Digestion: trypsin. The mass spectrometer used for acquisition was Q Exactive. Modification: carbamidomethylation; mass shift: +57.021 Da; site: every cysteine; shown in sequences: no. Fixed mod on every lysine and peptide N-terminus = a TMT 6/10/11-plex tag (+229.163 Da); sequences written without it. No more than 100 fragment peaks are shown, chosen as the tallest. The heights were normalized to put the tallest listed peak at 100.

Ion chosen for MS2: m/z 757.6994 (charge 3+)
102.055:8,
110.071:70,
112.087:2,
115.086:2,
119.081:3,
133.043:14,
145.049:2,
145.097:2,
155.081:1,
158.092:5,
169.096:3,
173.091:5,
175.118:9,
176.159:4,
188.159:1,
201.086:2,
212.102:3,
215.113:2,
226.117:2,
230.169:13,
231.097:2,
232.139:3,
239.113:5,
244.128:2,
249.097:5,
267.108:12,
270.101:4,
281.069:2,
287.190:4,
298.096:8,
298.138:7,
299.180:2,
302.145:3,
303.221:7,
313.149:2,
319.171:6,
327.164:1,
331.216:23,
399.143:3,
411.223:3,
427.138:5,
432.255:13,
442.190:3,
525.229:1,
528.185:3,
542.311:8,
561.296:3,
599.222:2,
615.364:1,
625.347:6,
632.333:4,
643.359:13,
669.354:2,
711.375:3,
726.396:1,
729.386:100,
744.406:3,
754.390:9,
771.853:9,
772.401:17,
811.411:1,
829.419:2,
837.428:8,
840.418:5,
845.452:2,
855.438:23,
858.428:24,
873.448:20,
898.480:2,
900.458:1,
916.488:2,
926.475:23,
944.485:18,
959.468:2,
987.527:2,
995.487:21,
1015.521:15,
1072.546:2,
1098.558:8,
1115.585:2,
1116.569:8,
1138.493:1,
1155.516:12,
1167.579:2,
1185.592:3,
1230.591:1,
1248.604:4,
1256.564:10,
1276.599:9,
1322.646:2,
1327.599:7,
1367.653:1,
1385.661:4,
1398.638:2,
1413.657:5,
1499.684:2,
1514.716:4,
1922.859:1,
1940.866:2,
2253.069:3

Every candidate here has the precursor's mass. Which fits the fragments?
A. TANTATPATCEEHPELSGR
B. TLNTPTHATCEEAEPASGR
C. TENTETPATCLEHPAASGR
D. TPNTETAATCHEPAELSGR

D fits best.

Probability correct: 0.99
Ion assignments: 102.06 = E immonium, 110.07 = H immonium, 112.09 = R-NH3 immonium, 133.04 = C(cam) immonium, 145.10 = int TA-CO, 155.08 = int TA-H2O, 158.09 = y1-NH3, 169.10 = int PA, 173.09 = int TA, 175.12 = y1, 201.09 = int AE, 212.10 = int PN, 215.11 = y2-NH3, 226.12 = int TAA-H2O, 230.17 = cleaved tag, 231.10 = int TE, 232.14 = y2, 239.11 = int HE-CO, 244.13 = int TAA, 249.10 = int HE-H2O, 267.11 = int HE, 270.10 = int CH-CO, 298.10 = int CH, 298.14 = int EPA, 302.15 = y3-NH3, 303.22 = a1, 313.15 = int PNT, 319.17 = y3, 331.22 = b1, 399.14 = int TCH, 411.22 = int PAEL, 427.14 = int CHE, 432.26 = y4, 442.19 = int PNTE, 528.19 = int TCHE, 542.31 = b3, 561.30 = y5, 615.36 = a4, 625.35 = b4-H2O, 632.33 = y6, 643.36 = b4, 711.38 = y7-H2O, 729.39 = y7, 744.41 = a5, 754.39 = b5-H2O, 771.85 = b12++, 772.40 = b5, 840.42 = y8-H2O, 845.45 = a6, 855.44 = b6-H2O, 858.43 = y8, 873.45 = b6, 916.49 = a7, 926.48 = b7-H2O, 944.49 = b7, 987.53 = a8, 995.49 = y9, 1015.52 = b8, 1098.56 = b9-H2O, 1116.57 = b9, 1138.49 = y10-NH3, 1155.52 = y10, 1248.60 = a10, 1256.56 = y11, 1276.60 = b10, 1327.60 = y12, 1385.66 = a11, 1398.64 = y13, 1413.66 = b11, 1499.68 = y14, 1922.86 = y18-H2O, 1940.87 = y18